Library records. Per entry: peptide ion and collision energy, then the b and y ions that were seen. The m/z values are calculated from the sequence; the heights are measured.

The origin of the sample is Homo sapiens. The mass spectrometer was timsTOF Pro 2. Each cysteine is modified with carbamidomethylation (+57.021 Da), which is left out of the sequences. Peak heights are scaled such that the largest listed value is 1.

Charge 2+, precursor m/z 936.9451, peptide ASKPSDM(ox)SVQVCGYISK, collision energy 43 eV
826.413 / 1.000 [y7]
234.145 / 0.661 [y2]
1053.540 / 0.542 [y9]
820.351 / 0.523 [b8]
954.471 / 0.468 [y8]
727.344 / 0.404 [y6]
733.319 / 0.367 [b7]
1402.634 / 0.083 [y12]

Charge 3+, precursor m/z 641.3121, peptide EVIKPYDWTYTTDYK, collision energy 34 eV
627.298 / 1.000 [y5]
310.176 / 0.860 [y2]
425.203 / 0.812 [y3]
790.362 / 0.769 [y6]
790.867 / 0.629 [y12^2]
446.208 / 0.624 [y7^2]
845.440 / 0.554 [b7]
726.820 / 0.548 [y11^2]
395.685 / 0.532 [y6^2]
526.251 / 0.479 [y4]
847.409 / 0.409 [y13^2]
730.413 / 0.349 [b6]
1031.520 / 0.333 [b8]
891.409 / 0.328 [y7]
567.350 / 0.285 [b5]
342.202 / 0.231 [b3]
888.412 / 0.215 [b14^2]
1192.516 / 0.215 [y9]
1077.489 / 0.156 [y8]
1132.567 / 0.113 [b9]

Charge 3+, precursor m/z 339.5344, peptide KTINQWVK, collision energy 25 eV
246.181 / 1.000 [y2]
457.277 / 0.823 [b4]
787.446 / 0.549 [y6]
585.336 / 0.476 [b5]
343.234 / 0.421 [b3]
432.261 / 0.335 [y3]

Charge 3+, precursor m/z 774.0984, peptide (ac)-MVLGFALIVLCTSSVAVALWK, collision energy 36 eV
887.506 / 1.000 [b8]
667.860 / 0.572 [y12^2]
774.422 / 0.518 [b7]
717.395 / 0.328 [y13^2]
590.301 / 0.280 [b5]
1334.714 / 0.156 [y12]
986.574 / 0.134 [b9]
1433.782 / 0.056 [y13]

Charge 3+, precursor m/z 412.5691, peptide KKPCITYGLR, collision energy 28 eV
508.288 / 1.000 [y4]
609.336 / 0.748 [y5]
345.224 / 0.509 [y3]
722.420 / 0.432 [y6]
514.281 / 0.374 [b4]
891.476 / 0.347 [b7]
554.303 / 0.275 [y9^2]
627.365 / 0.275 [b5]
979.503 / 0.239 [y8]
882.450 / 0.221 [y7]
728.412 / 0.041 [b6]

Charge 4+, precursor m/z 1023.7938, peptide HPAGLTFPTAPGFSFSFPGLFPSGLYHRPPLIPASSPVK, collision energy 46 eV
1165.655 / 1.000 [y22^2]
958.541 / 0.689 [y18^2]
993.515 / 0.546 [b10]
476.262 / 0.490 [b5]
685.388 / 0.430 [y7]
724.378 / 0.426 [b7]
235.119 / 0.422 [b2]
574.298 / 0.406 [b12^2]
411.219 / 0.402 [b8^2]
545.788 / 0.402 [b11^2]
577.309 / 0.395 [b6]
430.266 / 0.378 [y4]
1239.189 / 0.375 [y23^2]
699.914 / 0.363 [y13^2]
922.478 / 0.354 [b9]
1088.618 / 0.351 [y20^2]
1399.755 / 0.347 [y26^2]
517.298 / 0.335 [y5]
1105.662 / 0.335 [y11]
1282.705 / 0.327 [y24^2]
647.833 / 0.311 [b13^2]
363.178 / 0.307 [b4]
497.261 / 0.279 [b10^2]
1032.075 / 0.279 [y19^2]
1501.800 / 0.275 [y28^2]
1294.658 / 0.267 [b13]
1356.239 / 0.243 [y25^2]
691.349 / 0.227 [b14^2]
1117.128 / 0.227 [y21^2]
1381.690 / 0.179 [b14]
1528.758 / 0.175 [b15]
1147.589 / 0.096 [b12]
1585.845 / 0.036 [y30^2]
1636.369 / 0.036 [y31^2]

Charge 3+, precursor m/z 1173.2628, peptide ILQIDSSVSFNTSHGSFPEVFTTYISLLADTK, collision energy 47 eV
943.509 / 1.000 [b9]
922.988 / 0.973 [y16^2]
1073.526 / 0.973 [b20^2]
849.453 / 0.963 [y15^2]
757.409 / 0.927 [b7]
1197.584 / 0.881 [b22^2]
1372.736 / 0.835 [y12]
434.225 / 0.826 [y4]
468.318 / 0.826 [b4]
1124.620 / 0.826 [y10]
856.477 / 0.816 [b8]
1525.735 / 0.780 [y28^2]
660.393 / 0.725 [y6]
1288.139 / 0.725 [y23^2]
910.944 / 0.716 [b17^2]
747.425 / 0.688 [y7]
1381.190 / 0.670 [y25^2]
355.234 / 0.661 [b3]
583.345 / 0.642 [b5]
860.509 / 0.615 [y8]
1331.655 / 0.615 [y24^2]
670.377 / 0.587 [b6]
837.410 / 0.550 [b16^2]
1214.605 / 0.504 [y22^2]
1023.572 / 0.440 [y9]
547.309 / 0.385 [y5]
1424.706 / 0.293 [y26^2]
1225.667 / 0.266 [y11]
1204.621 / 0.083 [b11]

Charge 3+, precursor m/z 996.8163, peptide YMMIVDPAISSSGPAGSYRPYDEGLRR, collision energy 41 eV
847.424 / 1.000 [y15^2]
1176.072 / 0.848 [y22^2]
1180.040 / 0.720 [b22^2]
638.304 / 0.640 [b5]
539.236 / 0.560 [b4]
1225.607 / 0.496 [y23^2]
753.331 / 0.392 [b6]
1118.559 / 0.384 [y21^2]
1005.511 / 0.368 [y8]
630.368 / 0.360 [y5]
1034.505 / 0.184 [b9]
426.152 / 0.160 [b3]

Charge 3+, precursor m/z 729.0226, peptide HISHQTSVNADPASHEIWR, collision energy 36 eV
723.342 / 1.000 [b14^2]
302.154 / 0.952 [b5^2]
898.453 / 0.839 [y7]
595.781 / 0.823 [b11^2]
414.212 / 0.791 [y6^2]
502.749 / 0.726 [b9^2]
644.307 / 0.709 [b12^2]
352.677 / 0.686 [b6^2]
827.416 / 0.677 [y6]
995.506 / 0.589 [y8]
498.257 / 0.548 [y8^2]
445.728 / 0.541 [b8^2]
361.198 / 0.379 [y2]
740.384 / 0.379 [y5]
1190.555 / 0.355 [b11]
1024.501 / 0.339 [y18^2]
704.347 / 0.266 [b6]
967.959 / 0.073 [y17^2]

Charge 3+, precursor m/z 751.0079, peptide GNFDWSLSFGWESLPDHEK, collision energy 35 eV
816.389 / 1.000 [y14^2]
625.294 / 0.782 [y5]
716.331 / 0.573 [y12^2]
672.815 / 0.569 [y11^2]
772.873 / 0.511 [y13^2]
738.378 / 0.480 [y6]
966.942 / 0.476 [y16^2]
909.428 / 0.471 [y15^2]
620.246 / 0.458 [b5]
434.167 / 0.453 [b4]
413.209 / 0.440 [y7^2]
276.155 / 0.431 [y2]
319.140 / 0.422 [b3]
413.214 / 0.422 [y3]
1040.476 / 0.422 [y17^2]
707.278 / 0.396 [b6]
528.241 / 0.391 [y4]
1197.553 / 0.387 [y10]
907.394 / 0.373 [b8]
1140.532 / 0.347 [y9]
825.410 / 0.338 [y7]
599.280 / 0.320 [y10^2]
954.453 / 0.311 [y8]
1344.622 / 0.236 [y11]
570.770 / 0.200 [y9^2]
1626.722 / 0.040 [b14]

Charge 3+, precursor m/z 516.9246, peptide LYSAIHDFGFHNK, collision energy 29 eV
636.810 / 1.000 [y11^2]
501.233 / 0.741 [y8^2]
1001.459 / 0.415 [y8]
602.305 / 0.341 [y5]
749.373 / 0.263 [y6]
593.294 / 0.237 [y10^2]
864.400 / 0.230 [y7]
557.775 / 0.218 [y9^2]
277.155 / 0.212 [b2]
718.341 / 0.177 [y12^2]
545.283 / 0.128 [y4]
435.224 / 0.126 [b4]
261.156 / 0.120 [y2]
398.215 / 0.120 [y3]
364.187 / 0.099 [b3]
548.308 / 0.093 [b5]
576.280 / 0.089 [b10^2]
1151.552 / 0.086 [b10]
685.367 / 0.072 [b6]
1185.580 / 0.070 [y10]
1114.543 / 0.068 [y9]
800.394 / 0.066 [b7]
1004.484 / 0.065 [b9]

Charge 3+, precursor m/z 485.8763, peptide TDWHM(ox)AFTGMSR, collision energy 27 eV
551.261 / 1.000 [y5]
677.787 / 0.475 [y11^2]
344.131 / 0.458 [b5^2]
620.273 / 0.441 [y10^2]
503.708 / 0.411 [b8^2]
758.293 / 0.403 [b6]
527.234 / 0.398 [y9^2]
393.191 / 0.343 [y3]
450.213 / 0.335 [y4]
769.366 / 0.292 [y7]
1053.460 / 0.250 [y9]
698.329 / 0.220 [y6]
916.402 / 0.208 [y8]
262.151 / 0.042 [y2]

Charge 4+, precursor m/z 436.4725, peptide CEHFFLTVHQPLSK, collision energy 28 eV
574.208 / 1.000 [b4]
355.203 / 0.942 [y6^2]
468.208 / 0.877 [b7^2]
517.742 / 0.804 [b8^2]
347.229 / 0.761 [y3]
585.338 / 0.753 [y10^2]
417.684 / 0.681 [b6^2]
572.340 / 0.652 [y5]
455.261 / 0.638 [y8^2]
721.276 / 0.638 [b5]
234.145 / 0.623 [y2]
1034.476 / 0.609 [b8]
427.139 / 0.572 [b3]
444.282 / 0.551 [y4]
586.271 / 0.529 [b9^2]
511.803 / 0.478 [y9^2]
709.399 / 0.449 [y6]
727.401 / 0.435 [y12^2]
834.360 / 0.413 [b6]
935.408 / 0.377 [b7]
808.468 / 0.297 [y7]
1022.599 / 0.275 [y9]
909.515 / 0.268 [y8]
1453.795 / 0.065 [y12]